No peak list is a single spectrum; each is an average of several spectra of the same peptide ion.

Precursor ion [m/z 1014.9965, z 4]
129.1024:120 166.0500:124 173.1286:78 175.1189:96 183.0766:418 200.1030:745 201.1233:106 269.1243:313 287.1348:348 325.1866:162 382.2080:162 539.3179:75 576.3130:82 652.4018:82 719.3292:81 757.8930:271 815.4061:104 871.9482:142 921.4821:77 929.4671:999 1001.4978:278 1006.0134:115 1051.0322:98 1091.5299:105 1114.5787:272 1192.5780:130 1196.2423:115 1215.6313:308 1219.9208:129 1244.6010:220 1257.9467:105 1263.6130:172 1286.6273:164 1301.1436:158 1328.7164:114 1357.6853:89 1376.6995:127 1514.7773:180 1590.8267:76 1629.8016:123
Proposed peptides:
1. AQSLASC[Carbamidomethyl]YPDHLIIGSDQVC[Carbamidomethyl]VLDGEITGKPLTEENAR (99%)
Mods: carbamidomethylation on C7 and carbamidomethylation on C20 | Theoretical neutral mass: 4055.9568 Da | Share of listed intensity explained: 82%
Peak annotations: 175.1189 y1+, 719.3292 y6+, 929.4671 y8+, 1114.5787 y10+, 1215.6313 y11+, 1328.7164 y12+, 1514.7773 y14+, 757.8930 y14++, 1629.8016 y15+, 815.4061 y15++, 871.9482 y16++, 921.4821 y17++, 1001.4978 y18++, 1051.0322 y19++, 1244.6010 y23++, 1301.1436 y24++, 1357.6853 y25++, 1196.2423 y32+++, 1219.9208 y33+++, 1286.6273 y35+++, 200.1030 b2+, 287.1348 b3+, 183.0766 b2-NH3+, 269.1243 b3-H2O+, 382.2080 b4-H2O+, 173.1286 int(SL-CO), 201.1233 int(SL), 576.3130 int(PDHLI)

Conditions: Organism(s): Escherichia coli. Fragmentation method: HCD.